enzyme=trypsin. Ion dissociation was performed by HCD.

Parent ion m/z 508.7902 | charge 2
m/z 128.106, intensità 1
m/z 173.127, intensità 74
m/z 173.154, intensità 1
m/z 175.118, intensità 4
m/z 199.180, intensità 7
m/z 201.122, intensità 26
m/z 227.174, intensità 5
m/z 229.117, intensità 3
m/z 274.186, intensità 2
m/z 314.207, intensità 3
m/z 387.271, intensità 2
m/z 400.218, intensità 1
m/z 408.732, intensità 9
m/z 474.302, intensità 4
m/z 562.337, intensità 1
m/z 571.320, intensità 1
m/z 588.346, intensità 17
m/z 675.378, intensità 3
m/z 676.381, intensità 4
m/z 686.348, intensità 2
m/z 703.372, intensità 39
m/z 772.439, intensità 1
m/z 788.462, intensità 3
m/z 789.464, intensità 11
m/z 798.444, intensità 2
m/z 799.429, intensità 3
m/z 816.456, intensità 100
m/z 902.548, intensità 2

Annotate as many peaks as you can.
173.127 a2; 175.118 y1; 199.180 int(IL-28); 201.122 b2; 227.174 int(IL); 229.117 int(LD); 274.186 y2; 314.207 b3; 387.271 y3; 400.218 y7-17(2+); 408.732 y7(2+); 474.302 y4; 571.320 y5-17; 588.346 y5; 686.348 y6-17; 703.372 y6; 798.444 y7-18; 799.429 y7-17; 816.456 y7

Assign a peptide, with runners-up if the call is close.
{"SILDNSLVR": "99%"}

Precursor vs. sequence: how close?
The calculated value is m/z 508.7904, and the resulting error is -0.4 ppm.

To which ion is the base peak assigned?
Ion y7 is the peak at m/z 816.456: the last 7 residues (LDNSLVR), charge 1+.

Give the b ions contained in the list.
b2 and b3.

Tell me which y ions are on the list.
y1, y2, y3, y4, y5, y6 and y7.